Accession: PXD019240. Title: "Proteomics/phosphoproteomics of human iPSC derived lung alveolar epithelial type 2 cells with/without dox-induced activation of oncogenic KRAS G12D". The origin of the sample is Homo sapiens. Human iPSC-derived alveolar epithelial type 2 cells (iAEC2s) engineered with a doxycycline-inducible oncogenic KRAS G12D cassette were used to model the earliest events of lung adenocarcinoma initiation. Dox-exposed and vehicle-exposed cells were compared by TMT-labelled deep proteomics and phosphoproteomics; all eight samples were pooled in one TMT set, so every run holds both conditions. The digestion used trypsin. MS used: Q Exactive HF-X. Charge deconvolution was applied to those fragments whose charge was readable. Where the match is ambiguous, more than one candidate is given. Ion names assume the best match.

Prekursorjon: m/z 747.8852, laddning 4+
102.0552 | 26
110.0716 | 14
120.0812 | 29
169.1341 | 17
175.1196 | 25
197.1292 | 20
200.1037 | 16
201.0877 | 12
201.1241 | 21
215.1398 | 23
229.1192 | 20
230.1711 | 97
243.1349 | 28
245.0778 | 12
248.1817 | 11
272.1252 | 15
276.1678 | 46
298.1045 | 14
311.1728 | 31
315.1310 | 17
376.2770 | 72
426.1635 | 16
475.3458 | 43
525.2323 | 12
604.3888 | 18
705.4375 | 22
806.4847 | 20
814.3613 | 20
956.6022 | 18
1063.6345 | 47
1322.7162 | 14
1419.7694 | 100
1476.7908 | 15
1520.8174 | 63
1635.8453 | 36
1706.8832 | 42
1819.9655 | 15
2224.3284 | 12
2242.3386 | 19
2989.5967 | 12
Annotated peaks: a1 = 102.0552, y1 = 175.1196, internal AQ = 200.1037, internal AE = 201.0877, internal SL = 201.1241, internal EI-CO = 215.1398, cleaved tag = 230.1711, internal EI = 243.1349, b2 = 245.0778, internal AAE = 272.1252, y2 = 276.1678, b3-H2O = 298.1045, internal DAQ = 315.1310, b4-H2O = 426.1635, b5-H2O = 525.2323, b8 = 814.3613, y7 = 1063.6345, y10 = 1322.7162, y11 = 1419.7694, y12 = 1520.8174, y13 = 1635.8453, y14 = 1706.8832, y15 = 1819.9655
Possible sequences:
  EDAQVAAEILEIADTPSGDK[+229.1629]TSLETR: strong
Mods: a TMT 6/10/11-plex tag on K20; Chemical formula: C123[13C]4H211N32[15N]O49; Error: -0.7 ppm; Bonds covered: 11 of 25; Taxon: Homo sapiens